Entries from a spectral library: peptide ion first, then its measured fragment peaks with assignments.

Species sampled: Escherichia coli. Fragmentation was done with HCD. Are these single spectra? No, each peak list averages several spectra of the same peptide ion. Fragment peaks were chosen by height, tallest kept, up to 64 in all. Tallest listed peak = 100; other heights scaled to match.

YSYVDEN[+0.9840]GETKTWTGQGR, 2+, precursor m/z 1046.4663
175.12 <14> "y1"
215.10 <4> "int VD"
223.11 <20> "a2"
232.14 <18> "y2"
233.09 <11> "b2-H2O"
235.14 <19> "int YV-CO"
251.10 <35> "b2"
263.14 <9> "int YV"
350.17 <7> "int SYV"
360.20 <7> "y3"
378.17 <17> "int YVD"
396.15 <82> "b3-H2O"
414.17 <44> "b3"
417.22 <42> "y4"
459.17 <6> "int VDEN[+0.9840]"
465.20 <8> "int SYVD"
477.16 <5>
485.24 <20> "a4"
507.21 <4> "int YVDE"
513.23 <16> "b4"
518.27 <57> "y5"
576.23 <5>
594.24 <5>
610.25 <6> "b5-H2O"
610.80 <19> "y11 2+"
622.23 <8>
628.26 <17> "b5"
640.22 <6>
668.32 <14> "y12 2+"
704.35 <52> "y6"
723.83 <11> "y13-H2O 2+"
732.84 <28> "y13 2+"
739.29 <6> "b6-H2O"
757.30 <8> "b6"
787.38 <6> "y7-H2O"
790.35 <27> "y14 2+"
805.39 <77> "y7"
830.88 <4> "y15-H2O 2+"
839.89 <30> "y15 2+"
872.33 <20> "b7"
912.41 <5> "y16-H2O 2+"
921.42 <37> "y16 2+"
933.49 <29> "y8"
964.93 <21> "y17 2+"
1024.46 <5>
1028.95 <8>
1034.54 <49> "y9"
1037.46 <41> "precursor-H2O 2+"
1058.39 <7> "b9"
1163.58 <15> "y10"
1202.59 <4> "y11-H2O"
1203.58 <5> "y11-NH3"
1220.60 <100> "y11"
1287.53 <5> "b11"
1317.62 <8> "y12-H2O"
1318.61 <9> "y12-NH3"
1335.63 <68> "y12"
1388.59 <11> "b12"
1446.66 <8> "y13-H2O"
1464.67 <36> "y13"
1561.69 <10> "y14-H2O"
1574.67 <5> "b13"
1579.70 <74> "y14"
1678.77 <17> "y15"
Match probability: 99%

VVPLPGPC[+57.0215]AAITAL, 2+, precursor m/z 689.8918
101.07 <8>
120.08 <27>
124.45 <8>
124.46 <5>
124.47 <7>
124.48 <39>
124.49 <44>
124.50 <78>
124.51 <17>
124.51 <82>
124.52 <23>
124.52 <46>
124.53 <16>
124.53 <100>
124.54 <56>
124.55 <33>
124.56 <48>
124.59 <8>
129.10 <7>
132.10 <32> "y1"
135.72 <4>
136.08 <10>
145.10 <42>
157.13 <13>
159.09 <18>
171.15 <52> "a2"
173.09 <63>
175.12 <8>
177.10 <7>
183.15 <53>
187.14 <25>
197.13 <15>
199.14 <43> "b2"
203.14 <45> "y2"
215.14 <7>
268.17 <16>
296.20 <25> "b3"
301.78 <46>
304.19 <6> "y3"
310.21 <5>
409.28 <5> "b4"
412.16 <12>
483.20 <23>
498.20 <6>
554.24 <52>
639.33 <8>
668.32 <7>
693.34 <19>
750.36 <28>
764.38 <41>
768.37 <7>
877.46 <19>
960.50 <15>
962.51 <9> "b10"
970.50 <11> "y10"
Match probability: 99%